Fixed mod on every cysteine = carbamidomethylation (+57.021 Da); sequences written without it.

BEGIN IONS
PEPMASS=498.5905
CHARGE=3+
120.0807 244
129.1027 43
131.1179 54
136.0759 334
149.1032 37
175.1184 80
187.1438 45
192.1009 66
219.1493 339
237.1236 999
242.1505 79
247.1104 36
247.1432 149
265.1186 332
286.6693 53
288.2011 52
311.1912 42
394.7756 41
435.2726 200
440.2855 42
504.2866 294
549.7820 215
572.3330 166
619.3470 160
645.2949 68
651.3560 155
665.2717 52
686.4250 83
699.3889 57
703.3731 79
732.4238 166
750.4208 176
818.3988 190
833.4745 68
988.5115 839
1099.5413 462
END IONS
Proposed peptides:
- TYIQGLDMHFIR (99%)
Formula: C68H104N18O18S
Precursor error: +0.0 ppm
Share of listed intensity explained: 67%
Bond coverage: 8 of 11
Protein match: Epoxide hydrolase (LOC113501469, A0A7E5WDC0)
Taxon: Trichoplusia ni
Observed mass: 1492.750 Da
Identified fragments: 175.1184 is y1, 288.2011 is y2, 435.2726 is y3, 572.3330 is y4, 286.6693 is y4²⁺, 703.3731 is y5, 818.3988 is y6, 988.5115 is y8, 265.1186 is b2, 1099.5413 is y9-NH3, 549.7820 is y9-H2O²⁺, 247.1104 is b2-H2O, 237.1236 is a2, 242.1505 is int(IQ), 120.0807 is imm. F, 136.0759 is imm. Y

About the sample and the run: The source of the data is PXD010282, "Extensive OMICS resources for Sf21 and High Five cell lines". Species listed for the study: Spodoptera frugiperda and Trichoplusia ni. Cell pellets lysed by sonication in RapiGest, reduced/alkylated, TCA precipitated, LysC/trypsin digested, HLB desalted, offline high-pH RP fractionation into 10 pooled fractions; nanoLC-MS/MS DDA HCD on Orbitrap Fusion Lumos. Sample conditions: strain: High Five; material: cells; extract: tryptic peptides, high pH reversed-phase prefractionated; method: MaxQuant Andromeda peak list, HCD FTMS. Peptides were generated by digestion with trypsin. Fragment m/z values are singly charged equivalents where a charge could be assigned, and as recorded otherwise.